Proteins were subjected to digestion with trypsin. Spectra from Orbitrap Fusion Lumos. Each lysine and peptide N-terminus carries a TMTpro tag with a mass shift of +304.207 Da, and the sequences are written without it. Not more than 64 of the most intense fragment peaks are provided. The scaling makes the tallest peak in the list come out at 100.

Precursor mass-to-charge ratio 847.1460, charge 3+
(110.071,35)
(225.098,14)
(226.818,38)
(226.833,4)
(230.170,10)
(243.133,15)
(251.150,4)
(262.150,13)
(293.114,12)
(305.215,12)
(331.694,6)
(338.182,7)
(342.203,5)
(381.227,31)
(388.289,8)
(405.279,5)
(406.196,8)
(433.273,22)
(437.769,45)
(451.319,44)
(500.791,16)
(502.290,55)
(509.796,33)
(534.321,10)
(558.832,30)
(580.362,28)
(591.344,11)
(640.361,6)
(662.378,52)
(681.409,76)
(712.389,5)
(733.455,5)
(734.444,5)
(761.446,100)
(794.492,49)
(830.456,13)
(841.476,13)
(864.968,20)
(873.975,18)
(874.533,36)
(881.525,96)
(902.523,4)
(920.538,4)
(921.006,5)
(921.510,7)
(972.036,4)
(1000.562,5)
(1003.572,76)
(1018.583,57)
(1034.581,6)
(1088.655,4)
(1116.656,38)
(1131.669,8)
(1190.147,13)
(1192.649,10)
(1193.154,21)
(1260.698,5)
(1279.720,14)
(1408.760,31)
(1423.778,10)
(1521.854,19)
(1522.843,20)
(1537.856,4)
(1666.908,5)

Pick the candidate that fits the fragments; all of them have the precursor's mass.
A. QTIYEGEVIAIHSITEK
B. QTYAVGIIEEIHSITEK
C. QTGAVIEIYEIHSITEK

C: QTGAVIEIYEIHSITEK. Counting the matched b and y ions gives 13 for A, 15 for B and 21 for C.

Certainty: secure
What each peak is: immonium H 110.071, int HS 225.098, int IE 243.133, int IH 251.150, int YE 293.114, cleaved tag 305.215, int IHS 338.182, int VIE 342.203, a1 405.279, int EIY 406.196, b1 433.273, y1 451.319, y6-H2O++ 500.791, y6++ 509.796, b2 534.321, y2 580.362, b3 591.344, b4 662.378, y3 681.409, y9++ 712.389, a5 733.455, b5 761.446, y4 794.492, precursor-NH3+++ 841.476, b6 874.533, y5 881.525, b14-H2O++ 921.006, b14-H2O++ isotope 921.510, b7 1003.572, y6 1018.583, a8 1088.655, b8 1116.656, y7 1131.669, b9 1279.720, b10 1408.760, y9 1423.778, b11 1521.854